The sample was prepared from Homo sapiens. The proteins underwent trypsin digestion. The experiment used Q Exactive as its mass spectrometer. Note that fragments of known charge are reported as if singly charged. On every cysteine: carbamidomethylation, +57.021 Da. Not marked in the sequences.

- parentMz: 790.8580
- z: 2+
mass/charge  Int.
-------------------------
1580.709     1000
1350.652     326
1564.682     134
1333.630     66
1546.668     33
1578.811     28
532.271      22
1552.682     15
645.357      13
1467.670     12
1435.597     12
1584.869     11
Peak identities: y5+ 532.271 | y6+ 645.357 | precursor+ 1580.709
Putative peptide: DDPSQSANVLGEAQK, carrying a sodium ion in place of a proton (+21.982 Da) at an undetermined site - toss-up
Measured neutral mass: 1579.701 Da